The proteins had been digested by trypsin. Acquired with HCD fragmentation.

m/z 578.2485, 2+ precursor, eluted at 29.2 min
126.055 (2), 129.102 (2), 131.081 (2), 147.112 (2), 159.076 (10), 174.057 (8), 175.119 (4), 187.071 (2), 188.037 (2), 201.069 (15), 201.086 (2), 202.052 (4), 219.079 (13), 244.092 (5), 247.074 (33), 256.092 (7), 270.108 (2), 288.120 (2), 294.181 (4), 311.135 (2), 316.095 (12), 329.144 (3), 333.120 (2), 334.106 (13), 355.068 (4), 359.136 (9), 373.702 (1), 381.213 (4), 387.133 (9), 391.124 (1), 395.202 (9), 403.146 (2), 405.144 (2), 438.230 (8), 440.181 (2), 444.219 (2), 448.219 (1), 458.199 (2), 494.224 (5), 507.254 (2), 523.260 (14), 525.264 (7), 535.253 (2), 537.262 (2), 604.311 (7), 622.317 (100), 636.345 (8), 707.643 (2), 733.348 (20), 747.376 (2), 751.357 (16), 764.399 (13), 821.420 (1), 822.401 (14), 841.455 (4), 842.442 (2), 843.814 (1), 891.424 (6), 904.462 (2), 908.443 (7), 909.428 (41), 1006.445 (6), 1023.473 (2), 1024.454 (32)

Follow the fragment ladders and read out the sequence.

A neutral mass of 1154.482 Da follows from the precursor at m/z 578.2485 with charge 2+.

Starting from water plus a proton (19.018), the y series reads from the C-terminus:
y1 147.112: +128.094 = K
y2 294.181: +147.069 = F
y3 381.213: +87.032 = S
y4 438.230: +57.017 = G
y5 525.264: +87.034 = S
y6 622.317: +97.053 = P
y7 751.357: +129.040 = perhaps E
y8 822.401: +71.044 = A
y9 909.428: +87.027 = S
y10 1024.454: +115.026 = D
Taking the last y ion from MH+ leaves 131.04 = M

b ions read from the N-terminal end; the starting point is a proton (1.007):
b2 247.074: +246.067 = perhaps D + M (order unknown)
b3 334.106: +87.032 = S
b4 405.144: +71.038 = A

Combined: MDSA{129.040}PSGSFK. These steps give only the mass of each gap.

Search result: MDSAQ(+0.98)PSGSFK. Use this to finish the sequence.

- Q(+0.98): calculated 129.043, observed 129.040
Whole peptide: calculated 1154.491 Da, measured 1154.482.

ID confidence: 99%
Peak identities: 129.102 -> y1-H2O+; 131.081 -> internal SA-CO; 147.112 -> y1+; 159.076 -> internal SA; 201.086 -> internal AQ(+0.98); 219.079 -> a2+; 247.074 -> b2+; 270.108 -> internal SAQ(+0.98)-H2O; 288.120 -> internal SAQ(+0.98); 294.181 -> y2+; 316.095 -> b3-H2O+; 329.144 -> internal PSGS; 334.106 -> b3+; 381.213 -> y3+; 387.133 -> b4-H2O+; 403.146 -> internal DSAQ(+0.98); 405.144 -> b4+; 438.230 -> y4+; 507.254 -> y5-H2O+; 525.264 -> y5+; 604.311 -> y6-H2O+; 622.317 -> y6+; 733.348 -> y7-H2O+; 751.357 -> y7+; 822.401 -> y8+; 891.424 -> y9-H2O+; 909.428 -> y9+; 1006.445 -> y10-H2O+; 1024.454 -> y10+